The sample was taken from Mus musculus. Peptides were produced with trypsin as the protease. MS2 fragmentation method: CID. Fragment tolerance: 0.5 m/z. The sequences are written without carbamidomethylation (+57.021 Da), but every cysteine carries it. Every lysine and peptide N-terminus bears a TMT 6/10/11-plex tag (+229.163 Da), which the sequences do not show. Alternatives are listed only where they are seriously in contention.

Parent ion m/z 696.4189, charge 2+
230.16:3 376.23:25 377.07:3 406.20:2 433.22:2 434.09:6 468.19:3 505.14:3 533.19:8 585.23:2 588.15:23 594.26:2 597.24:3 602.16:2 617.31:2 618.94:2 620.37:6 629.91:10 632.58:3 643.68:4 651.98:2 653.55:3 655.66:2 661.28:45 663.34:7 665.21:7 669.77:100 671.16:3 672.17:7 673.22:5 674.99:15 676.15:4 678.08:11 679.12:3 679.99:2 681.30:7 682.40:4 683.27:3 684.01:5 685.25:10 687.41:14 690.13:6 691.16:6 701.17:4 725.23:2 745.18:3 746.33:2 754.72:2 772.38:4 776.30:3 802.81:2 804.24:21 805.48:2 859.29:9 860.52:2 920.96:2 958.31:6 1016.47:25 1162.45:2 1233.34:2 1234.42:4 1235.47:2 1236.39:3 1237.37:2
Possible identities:
* GFVSALPDK [99%]
Elemental formula: C59[13C]8H108N12[15N]2O17; Calculated monoisotopic mass: 1390.8226 Da; Bonds covered: 6 of 8; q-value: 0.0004; Taxon: Mus musculus; Observed mass: 1390.823 Da; Order not fixed by the main ion series: G1-F2, P7-D8
Peak annotations:
y1: 376.23
y3: 588.15
y4: 701.17
y5: 772.38
y6: 859.29
y7: 958.31
b2: 434.09
b3: 533.19
b4: 620.37
b6: 804.24
b8: 1016.47
b4-H2O: 602.16
a2: 406.20
a3: 505.14
a6: 776.30
p-H2O++: 687.41
y1 13C: 377.07